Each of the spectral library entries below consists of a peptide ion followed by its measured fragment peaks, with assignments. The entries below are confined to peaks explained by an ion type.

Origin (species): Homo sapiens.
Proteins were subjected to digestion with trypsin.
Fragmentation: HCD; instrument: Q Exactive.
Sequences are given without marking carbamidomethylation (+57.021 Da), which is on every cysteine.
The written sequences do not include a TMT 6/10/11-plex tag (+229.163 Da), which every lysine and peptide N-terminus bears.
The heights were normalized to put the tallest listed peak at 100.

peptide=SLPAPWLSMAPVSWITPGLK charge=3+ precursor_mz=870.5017
1. [643.434:100] = y4
2. [598.376:90] = b4
3. [744.482:39] = y5
4. [430.286:24] = b2
5. [881.508:24] = b6
6. [376.275:23] = y1
7. [230.170:19] = whole tag
8. [284.139:16] = int. PW
9. [1283.700:15] = b10
10. [546.381:14] = y3
11. [266.150:12] = int. PAP
12. [857.566:12] = y6
13. [169.133:12] = int. PV-CO
14. [284.160:12] = int. PVS
15. [1063.615:11] = b8-H2O
16. [159.092:11] = imm(W)
17. [1081.622:11] = b8
18. [994.592:10] = b7
19. [1212.664:10] = b9
20. [256.144:9] = int. PW-CO
21. [570.380:9] = a4
22. [317.202:9] = b1
23. [197.128:9] = int. PV
24. [274.118:8] = int. SW
25. [489.359:7] = y2
26. [853.512:7] = a6
27. [1326.795:7] = y10
28. [1130.679:6] = y8
29. [452.229:5] = int. PAPW
30. [470.239:5] = int. PVSW
31. [1043.649:4] = y7
32. [1194.653:4] = b9-H2O
33. [322.221:4] = y4^2+
34. [527.340:4] = b3
35. [397.223:4] = int. PWL
36. [402.292:4] = a2
37. [246.123:3] = int. SW-CO
38. [484.257:3] = int. PWLS
39. [695.429:3] = b5
40. [215.139:3] = int. IT
41. [169.097:3] = int. PA
42. [726.470:3] = y5-H2O
43. [966.599:3] = a7
44. [1184.669:3] = a9
45. [369.191:2] = int. WLS-H2O
46. [387.202:2] = int. WLS
47. [565.312:2] = int. PAPWL
48. [268.165:2] = int. APV
Reliability: near certain

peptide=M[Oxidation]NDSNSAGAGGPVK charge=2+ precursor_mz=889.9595
1. [857.958:100] = prec-CH4SO^2+
2. [376.275:29] = y1
3. [230.170:29] = whole tag
4. [542.277:25] = b3-CH4SO
5. [686.441:16] = y5
6. [814.499:14] = y7
7. [572.394:12] = y3
8. [629.415:11] = y4
9. [885.534:8] = y8
10. [1143.519:8] = b11-CH4SO
11. [1173.643:7] = y11
12. [958.443:7] = b8-CH4SO
13. [1029.486:6] = b9-CH4SO
14. [743.351:6] = b5-CH4SO
15. [757.475:4] = y6
16. [1086.503:4] = b10-CH4SO
17. [830.386:3] = b6-CH4SO
18. [901.417:3] = b7-CH4SO
19. [629.312:3] = b4-CH4SO
20. [427.251:3] = b2-CH4SO
21. [1240.573:3] = b12-CH4SO
22. [377.205:2] = b1
Reliability: near certain